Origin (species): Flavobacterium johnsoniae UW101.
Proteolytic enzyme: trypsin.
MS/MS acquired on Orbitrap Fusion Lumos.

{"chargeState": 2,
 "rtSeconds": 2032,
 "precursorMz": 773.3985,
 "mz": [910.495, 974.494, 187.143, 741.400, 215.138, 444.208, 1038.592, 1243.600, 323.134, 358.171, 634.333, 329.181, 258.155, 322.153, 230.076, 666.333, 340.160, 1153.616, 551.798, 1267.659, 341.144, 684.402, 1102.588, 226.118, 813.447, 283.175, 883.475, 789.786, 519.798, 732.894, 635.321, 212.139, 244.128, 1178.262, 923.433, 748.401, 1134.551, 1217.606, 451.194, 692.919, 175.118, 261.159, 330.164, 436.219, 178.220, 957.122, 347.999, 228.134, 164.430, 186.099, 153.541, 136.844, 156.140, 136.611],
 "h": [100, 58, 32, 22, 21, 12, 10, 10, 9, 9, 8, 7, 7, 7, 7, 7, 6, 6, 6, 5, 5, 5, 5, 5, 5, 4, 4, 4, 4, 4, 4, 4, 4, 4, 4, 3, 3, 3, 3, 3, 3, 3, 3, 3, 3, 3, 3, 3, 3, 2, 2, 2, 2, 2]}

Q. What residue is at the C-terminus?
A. R, that is, arginine.

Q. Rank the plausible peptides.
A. TLNDKPELLAEM[Oxidation]R
Confidence: almost certain

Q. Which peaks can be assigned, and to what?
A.
mz,ion
910.495,y8-CH4SO
974.494,y8
187.143,a2
741.400,p-CH4SO(2+)
215.138,b2
444.208,b4
1038.592,y9-CH4SO
358.171,int(NDK)
634.333,y11-CH4SO(2+)
329.181,b3
258.155,y2-CH4SO
322.153,y2
666.333,y11(2+)
1153.616,y10-CH4SO
551.798,y9(2+)
1267.659,y11-CH4SO
684.402,y6-CH4SO
1102.588,y9
813.447,y7-CH4SO
519.798,y9-CH4SO(2+)
635.321,y5
748.401,y6
1217.606,y10
451.194,y3
175.118,y1

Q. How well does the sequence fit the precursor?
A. Against the calculated m/z of 773.4007, the error is -2.8 ppm.